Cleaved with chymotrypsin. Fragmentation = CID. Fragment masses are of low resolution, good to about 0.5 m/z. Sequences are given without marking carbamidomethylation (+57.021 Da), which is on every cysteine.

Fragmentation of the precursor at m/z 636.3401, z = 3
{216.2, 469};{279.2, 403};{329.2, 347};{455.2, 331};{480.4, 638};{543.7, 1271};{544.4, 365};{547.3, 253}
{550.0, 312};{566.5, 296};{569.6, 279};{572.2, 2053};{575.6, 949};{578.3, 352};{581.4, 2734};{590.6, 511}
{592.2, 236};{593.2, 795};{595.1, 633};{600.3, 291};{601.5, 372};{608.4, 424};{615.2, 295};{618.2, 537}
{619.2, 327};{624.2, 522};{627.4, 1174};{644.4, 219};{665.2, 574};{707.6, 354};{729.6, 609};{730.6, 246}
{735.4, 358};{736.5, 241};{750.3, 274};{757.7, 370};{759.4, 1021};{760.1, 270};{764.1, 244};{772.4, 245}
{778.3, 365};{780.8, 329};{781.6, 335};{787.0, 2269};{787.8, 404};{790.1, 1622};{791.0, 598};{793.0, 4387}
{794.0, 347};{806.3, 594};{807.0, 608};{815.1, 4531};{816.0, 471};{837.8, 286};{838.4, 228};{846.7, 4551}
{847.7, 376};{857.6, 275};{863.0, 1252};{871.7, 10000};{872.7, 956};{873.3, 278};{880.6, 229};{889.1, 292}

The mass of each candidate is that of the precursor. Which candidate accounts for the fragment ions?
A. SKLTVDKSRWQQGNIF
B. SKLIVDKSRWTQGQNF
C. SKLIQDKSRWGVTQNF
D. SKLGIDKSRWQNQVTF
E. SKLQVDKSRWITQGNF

Candidate A: SKLTVDKSRWQQGNIF. Number of matched b and y ions: 14 for A, 8 for B, 8 for C, 8 for D and 8 for E.

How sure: probable
Fragment matches: y2+ +IF 279.2, y5+ +QGN 578.3, y13++ 790.1, y14++ +L 846.7, b2+ +SK 216.2, b3+ +L 329.2, b6+ +TVD 644.4, b7+ +K 772.4, b14++ 815.1, b14+++ 543.7, b15++ +I 871.7, b15+++ 581.4, b6-NH3+ 627.4, b15-H2O+++ or b15-NH3+++ 575.6